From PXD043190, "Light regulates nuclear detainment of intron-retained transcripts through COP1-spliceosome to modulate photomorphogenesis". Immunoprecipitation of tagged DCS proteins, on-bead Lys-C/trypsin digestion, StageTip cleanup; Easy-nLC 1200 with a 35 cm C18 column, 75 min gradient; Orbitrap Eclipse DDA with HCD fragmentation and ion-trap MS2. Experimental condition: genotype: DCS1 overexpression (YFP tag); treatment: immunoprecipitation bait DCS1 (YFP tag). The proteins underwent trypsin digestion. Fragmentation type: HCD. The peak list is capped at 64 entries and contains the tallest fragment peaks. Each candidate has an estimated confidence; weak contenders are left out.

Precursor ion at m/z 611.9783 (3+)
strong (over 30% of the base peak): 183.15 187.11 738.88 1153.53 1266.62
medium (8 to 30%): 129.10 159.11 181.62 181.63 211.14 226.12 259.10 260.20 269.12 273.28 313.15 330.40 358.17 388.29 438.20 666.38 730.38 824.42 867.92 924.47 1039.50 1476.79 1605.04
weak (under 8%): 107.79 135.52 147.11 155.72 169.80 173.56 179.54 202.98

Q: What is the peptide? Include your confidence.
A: VSGNPILNDEEYDKLK (99%)

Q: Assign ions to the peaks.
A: 147.11 is y(1)+ +K, 260.20 is y(2)+ +L, 388.29 is y(3)+ +K, 666.38 is y(5)+ +YD, 924.47 is y(7)+ +EE, 1153.53 is y(9)+ +ND, 1266.62 is y(10)+ +L, 738.88 is y(12)++ +PI, 824.42 is y(14)++ +GN, 867.92 is y(15)++ +S, 187.11 is b(2)+ +VS, 358.17 is b(4)+ +GN, 1039.50 is b(10)+, 129.10 is y(1)-H2O+, 730.38 is y(12)-NH3++, 226.12 is b(3)-H2O+, 438.20 is b(5)-NH3+, 159.11 is a(2)+, 183.15 is int(PI-CO), 211.14 is int(PI), 259.10 is int(SGN), 269.12 is int(GNP)